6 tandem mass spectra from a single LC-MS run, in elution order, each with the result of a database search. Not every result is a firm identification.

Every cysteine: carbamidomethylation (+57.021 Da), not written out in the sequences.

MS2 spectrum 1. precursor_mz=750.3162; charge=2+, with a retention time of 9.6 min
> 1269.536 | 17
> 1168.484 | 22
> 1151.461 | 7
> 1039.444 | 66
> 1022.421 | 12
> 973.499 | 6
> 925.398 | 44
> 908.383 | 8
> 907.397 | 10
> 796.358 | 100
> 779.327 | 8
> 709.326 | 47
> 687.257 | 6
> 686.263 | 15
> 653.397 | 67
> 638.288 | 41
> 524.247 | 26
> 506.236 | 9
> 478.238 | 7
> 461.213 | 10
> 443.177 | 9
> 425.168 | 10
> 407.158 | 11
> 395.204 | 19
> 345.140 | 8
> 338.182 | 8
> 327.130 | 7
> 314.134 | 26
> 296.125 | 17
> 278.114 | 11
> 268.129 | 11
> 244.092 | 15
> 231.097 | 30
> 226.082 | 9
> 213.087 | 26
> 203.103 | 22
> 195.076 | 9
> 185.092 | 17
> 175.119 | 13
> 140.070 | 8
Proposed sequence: ETTENESANEGYR (99%)
Mods: none; Share of listed intensity explained: 77%; Backbone bonds with an ion: 11 of 12; Stretches of unproven order: E1-T2
Fragment assignments: 796.358 -> y7, 1039.444 -> y9, 709.326 -> y6, 925.398 -> y8, 638.288 -> y5, 231.097 -> b2, 524.247 -> y4, 213.087 -> b2-H2O, 314.134 -> b3-H2O, 1168.484 -> y10, 203.103 -> a2, 395.204 -> y3, 1269.536 -> y11, 244.092 -> int. EN, 686.263 -> b6-H2O, 175.119 -> y1, 1022.421 -> y9-NH3, 907.397 -> y8-H2O, 226.082 -> int. EN-H2O, 443.177 -> b4-H2O, 506.236 -> y4-H2O, 908.383 -> y8-NH3, 779.327 -> y7-NH3, 345.140 -> int. TEN, 338.182 -> y2, 1151.461 -> y10-NH3, 327.130 -> int. TEN-H2O

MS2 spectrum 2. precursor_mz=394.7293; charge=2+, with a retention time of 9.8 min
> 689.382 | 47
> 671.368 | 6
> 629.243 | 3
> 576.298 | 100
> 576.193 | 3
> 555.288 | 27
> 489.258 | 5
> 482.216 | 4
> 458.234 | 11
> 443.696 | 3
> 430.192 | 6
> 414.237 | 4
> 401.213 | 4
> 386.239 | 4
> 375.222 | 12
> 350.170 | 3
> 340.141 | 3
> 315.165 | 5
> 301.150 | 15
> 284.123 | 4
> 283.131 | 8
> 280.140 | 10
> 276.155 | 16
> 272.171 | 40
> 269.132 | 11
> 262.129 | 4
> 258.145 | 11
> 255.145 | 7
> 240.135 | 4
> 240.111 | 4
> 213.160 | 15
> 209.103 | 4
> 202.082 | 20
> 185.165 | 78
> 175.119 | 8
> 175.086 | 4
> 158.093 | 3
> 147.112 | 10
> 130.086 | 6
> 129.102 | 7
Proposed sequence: VLSNVEK (99%)
Mods: none; Share of listed intensity explained: 69%; Backbone bonds with an ion: 5 of 6; Stretches of unproven order: S3-N4
Fragment assignments: 576.298 -> y5, 185.165 -> a2, 689.382 -> y6, 202.082 -> int. SN, 276.155 -> y2, 213.160 -> b2, 301.150 -> int. SNV, 375.222 -> y3, 258.145 -> y2-H2O, 280.140 -> y5-NH3++, 147.112 -> y1, 129.102 -> y1-H2O, 671.368 -> y6-H2O, 430.192 -> int. SNVE, 130.086 -> y1-NH3, 315.165 -> int. LSN, 414.237 -> b4, 386.239 -> a4

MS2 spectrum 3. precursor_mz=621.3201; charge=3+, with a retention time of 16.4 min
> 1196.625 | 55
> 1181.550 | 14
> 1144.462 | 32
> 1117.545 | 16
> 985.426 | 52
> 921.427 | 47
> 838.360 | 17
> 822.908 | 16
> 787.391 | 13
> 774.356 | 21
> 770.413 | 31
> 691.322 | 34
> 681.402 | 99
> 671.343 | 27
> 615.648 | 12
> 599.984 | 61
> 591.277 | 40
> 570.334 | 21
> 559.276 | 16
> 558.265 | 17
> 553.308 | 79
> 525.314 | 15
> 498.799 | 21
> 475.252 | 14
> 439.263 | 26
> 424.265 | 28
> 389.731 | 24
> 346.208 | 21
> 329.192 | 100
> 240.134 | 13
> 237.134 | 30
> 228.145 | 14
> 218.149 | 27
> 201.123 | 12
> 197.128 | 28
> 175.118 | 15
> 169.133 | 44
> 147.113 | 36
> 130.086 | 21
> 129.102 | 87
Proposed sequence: RAPVEKPVFM(+15.99)SEEGAAK (99%)
Mods: oxidation on M10; Share of listed intensity explained: 72%; Backbone bonds with an ion: 13 of 16; Stretches of unproven order: R1-A2, P3-V4, S11-E12
Fragment assignments: 681.402 -> b6, 129.102 -> y1-H2O, 553.308 -> b5, 599.984 -> precursor-CH4SO+++, 985.426 -> y9, 921.427 -> y9-CH4SO, 169.133 -> int. PV-CO, 591.277 -> y11++, 147.113 -> y1, 691.322 -> y7, 197.128 -> int. PV, 424.265 -> b4, 218.149 -> y2, 439.263 -> b8++, 389.731 -> b7++, 774.356 -> y8-CH4SO, 130.086 -> y1-NH3, 346.208 -> y4, 838.360 -> y8, 1117.545 -> y11-CH4SO, 559.276 -> y11-CH4SO++, 822.908 -> b15++, 525.314 -> a5, 1181.550 -> y11, 475.252 -> y5, 228.145 -> b2, 787.391 -> b14++, 201.123 -> y2-NH3, 615.648 -> precursor-NH3+++

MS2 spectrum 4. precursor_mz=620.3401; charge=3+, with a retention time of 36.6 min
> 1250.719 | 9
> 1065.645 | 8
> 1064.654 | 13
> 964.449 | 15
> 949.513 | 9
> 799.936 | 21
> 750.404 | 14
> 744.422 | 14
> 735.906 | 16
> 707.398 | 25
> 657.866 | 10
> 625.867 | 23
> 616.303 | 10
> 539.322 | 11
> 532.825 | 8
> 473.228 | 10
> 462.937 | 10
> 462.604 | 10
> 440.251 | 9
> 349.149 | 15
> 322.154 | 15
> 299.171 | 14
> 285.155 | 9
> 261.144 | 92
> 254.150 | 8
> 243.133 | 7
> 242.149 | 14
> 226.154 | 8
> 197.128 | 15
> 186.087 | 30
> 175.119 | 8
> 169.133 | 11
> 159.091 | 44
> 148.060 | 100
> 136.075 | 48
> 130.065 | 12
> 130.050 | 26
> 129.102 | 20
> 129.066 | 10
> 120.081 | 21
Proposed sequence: VPKDVKIQGVWYGQLE (50%); else VPKDVKIQGVWYGQIE (50%)
Leucine and isoleucine cannot be told apart here.
Fragment assignments, taking the likeliest candidate: 148.060 -> y1, 261.144 -> y2, 136.075 -> immonium Y, 159.091 -> immonium W, 186.087 -> int. QG, 130.050 -> y1-H2O, 707.398 -> b12++, 625.867 -> b11++, 799.936 -> b14++, 735.906 -> b13++, 197.128 -> b2, 349.149 -> int. YGQ, 299.171 -> int. IQG, 242.149 -> int. IQ, 1064.654 -> b10, 539.322 -> b5, 169.133 -> a2, 1250.719 -> b11, 440.251 -> b4, 285.155 -> int. QGV, 226.154 -> int. PK, 532.825 -> b10++, 243.133 -> y2-H2O

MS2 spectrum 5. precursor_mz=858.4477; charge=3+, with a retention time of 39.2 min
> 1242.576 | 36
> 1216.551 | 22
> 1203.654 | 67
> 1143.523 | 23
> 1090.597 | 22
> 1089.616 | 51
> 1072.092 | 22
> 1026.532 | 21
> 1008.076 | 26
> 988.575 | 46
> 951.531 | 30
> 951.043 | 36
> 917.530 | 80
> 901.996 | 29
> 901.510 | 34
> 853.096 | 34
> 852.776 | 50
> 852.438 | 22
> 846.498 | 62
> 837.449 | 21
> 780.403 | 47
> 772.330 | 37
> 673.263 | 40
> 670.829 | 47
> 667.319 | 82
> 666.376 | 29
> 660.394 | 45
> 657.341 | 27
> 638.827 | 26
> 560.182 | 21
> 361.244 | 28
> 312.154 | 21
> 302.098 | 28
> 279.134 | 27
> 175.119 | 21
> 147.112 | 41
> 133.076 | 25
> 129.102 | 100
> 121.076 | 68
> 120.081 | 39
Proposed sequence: GDEEELVKENVKNTAASVGEITLK (99%)
Mods: none; Share of listed intensity explained: 60%; Backbone bonds with an ion: 16 of 23; Stretches of unproven order: G1-E3, E9-N10, S17-V18, G19-I21, T22-L23
Fragment assignments: 129.102 -> y1-H2O, 917.530 -> y9, 1203.654 -> y12, 846.498 -> y8, 1089.616 -> y11, 852.776 -> precursor-NH3+++, 988.575 -> y10, 660.394 -> y6, 147.112 -> y1, 673.263 -> b6, 772.330 -> b7, 1242.576 -> b11, 951.043 -> y18++, 901.510 -> y17++, 666.376 -> y13++, 361.244 -> y3, 302.098 -> b3, 1143.523 -> b10, 852.438 -> precursor-H2O+++, 1072.092 -> y20++, 560.182 -> b5, 837.449 -> y16++

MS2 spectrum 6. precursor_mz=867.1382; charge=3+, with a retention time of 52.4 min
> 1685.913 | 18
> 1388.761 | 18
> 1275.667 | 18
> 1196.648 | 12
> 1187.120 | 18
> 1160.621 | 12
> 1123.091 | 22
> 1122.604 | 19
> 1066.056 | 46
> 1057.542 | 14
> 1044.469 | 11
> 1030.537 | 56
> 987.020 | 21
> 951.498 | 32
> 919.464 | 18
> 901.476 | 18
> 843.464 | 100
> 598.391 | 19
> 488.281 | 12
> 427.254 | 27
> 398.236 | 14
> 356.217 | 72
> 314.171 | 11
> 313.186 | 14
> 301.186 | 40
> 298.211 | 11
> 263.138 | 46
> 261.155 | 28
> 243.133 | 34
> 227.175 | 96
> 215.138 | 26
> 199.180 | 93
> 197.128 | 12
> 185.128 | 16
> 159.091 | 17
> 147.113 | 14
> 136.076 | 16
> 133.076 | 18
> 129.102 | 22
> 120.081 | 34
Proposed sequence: LLELASATDPTVLDKLCASLNINK (99%)
Mods: only the fixed ones; Share of listed intensity explained: 76%; Backbone bonds with an ion: 14 of 23; Stretches of unproven order: T8-D9, P10-V12, D14-L16, C17-S19, N21-I22
Fragment assignments: 843.464 -> y15++, 227.175 -> b2, 199.180 -> a2, 356.217 -> b3, 1030.537 -> y19++, 1066.056 -> y20++, 301.186 -> y5++, 243.133 -> int. LE, 951.498 -> y17++, 261.155 -> y2, 427.254 -> int. LELA, 215.138 -> int. LE-CO, 129.102 -> y1-H2O, 987.020 -> y18++, 1122.604 -> y21++, 1388.761 -> y12, 1187.120 -> y22++, 1685.913 -> y15, 1275.667 -> y11, 919.464 -> y8, 185.128 -> int. LA, 147.113 -> y1, 1057.542 -> y20-NH3++, 488.281 -> y4, 314.171 -> int. ELA

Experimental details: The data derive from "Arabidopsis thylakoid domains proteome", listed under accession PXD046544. Derived from Arabidopsis thaliana. Sample conditions: strain: Col-0; genotype: wild type; material: thylakoid grana fraction. Protease used: trypsin. These are HCD spectra acquired on Q Exactive.